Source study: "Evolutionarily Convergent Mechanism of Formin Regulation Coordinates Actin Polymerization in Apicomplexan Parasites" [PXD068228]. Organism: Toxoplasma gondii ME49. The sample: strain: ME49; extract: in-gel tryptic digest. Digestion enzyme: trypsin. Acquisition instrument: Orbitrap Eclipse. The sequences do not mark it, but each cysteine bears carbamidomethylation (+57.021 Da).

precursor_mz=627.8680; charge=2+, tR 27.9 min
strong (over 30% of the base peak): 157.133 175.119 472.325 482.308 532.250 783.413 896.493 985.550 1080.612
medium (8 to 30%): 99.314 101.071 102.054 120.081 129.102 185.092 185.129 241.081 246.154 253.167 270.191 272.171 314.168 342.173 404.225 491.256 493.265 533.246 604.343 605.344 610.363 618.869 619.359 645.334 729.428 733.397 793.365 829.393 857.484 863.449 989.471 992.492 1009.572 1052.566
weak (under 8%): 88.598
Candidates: {"LRQQAADLIAR": "99%"}
Modified residues: none
Molecular formula: C53H95N19O16
Error: +0.8 ppm
Cleavages seen: 7 of 10
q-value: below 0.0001
Precursor neutral mass: 1253.721 Da
Fragment assignments: b7 (783.413) | y4 (472.325) | y1 (175.119) | b8 (896.493) | y9 (985.550) | b10 (1080.612) | b9 (1009.572) | b2 (270.191) | p-H2O^2 (618.869) | p-NH3^2 (619.359) | y8 (857.484) | b2-NH3 (253.167) | y7 (729.428) | y2 (246.154) | immonium Q (101.071)